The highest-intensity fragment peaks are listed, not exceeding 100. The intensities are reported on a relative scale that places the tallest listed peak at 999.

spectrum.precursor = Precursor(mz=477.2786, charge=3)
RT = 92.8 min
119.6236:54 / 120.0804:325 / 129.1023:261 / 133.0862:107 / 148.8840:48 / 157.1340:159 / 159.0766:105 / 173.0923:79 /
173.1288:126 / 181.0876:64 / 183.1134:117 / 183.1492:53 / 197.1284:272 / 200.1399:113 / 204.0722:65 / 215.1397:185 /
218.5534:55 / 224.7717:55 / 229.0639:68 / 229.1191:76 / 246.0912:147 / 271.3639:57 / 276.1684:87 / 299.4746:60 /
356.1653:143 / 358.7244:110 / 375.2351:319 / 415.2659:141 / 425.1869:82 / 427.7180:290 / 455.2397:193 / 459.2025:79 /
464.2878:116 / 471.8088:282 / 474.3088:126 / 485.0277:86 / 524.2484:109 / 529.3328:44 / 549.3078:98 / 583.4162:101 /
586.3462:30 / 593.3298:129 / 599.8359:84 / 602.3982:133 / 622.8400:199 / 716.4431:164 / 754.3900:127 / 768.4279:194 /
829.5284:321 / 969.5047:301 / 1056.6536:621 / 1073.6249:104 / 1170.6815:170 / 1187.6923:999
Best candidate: ELMNILNKVVTR (confident)
Modifications: none
Calculated monoisotopic mass: 1428.8123 Da
Error: +1.2 ppm
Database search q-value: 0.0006
Protein: Calpain small subunit 1 (CAPNS1, P04632)
Position in protein: 119-130
Protein's organism: Homo sapiens
Observed mass: 1428.814 Da
Stretches of unproven order: E1-L2, T11-R12
Explained peaks:
215.1397 a2
246.0912 internal-MN
276.1684 y2
356.1653 b3-H2O
358.7244 y6++
375.2351 y3
415.2659 y7++
471.8088 y8++
474.3088 y4
602.3982 y5
716.4431 y6
829.5284 y7
1056.6536 y9
1187.6923 y10

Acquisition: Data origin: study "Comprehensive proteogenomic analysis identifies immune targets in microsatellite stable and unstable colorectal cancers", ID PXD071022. This sample is of Homo sapiens origin. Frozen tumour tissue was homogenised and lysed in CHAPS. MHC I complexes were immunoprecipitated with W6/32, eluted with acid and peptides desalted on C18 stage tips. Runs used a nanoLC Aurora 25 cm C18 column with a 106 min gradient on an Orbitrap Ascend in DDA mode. The sample: material: primary tumor tissue (colon); clinical group: colorectal adenocarcinoma; extract: HLA class I peptides (W6/32 immunoprecipitation). No protease step here; the peptides were measured undigested. Instrument: Orbitrap Ascend.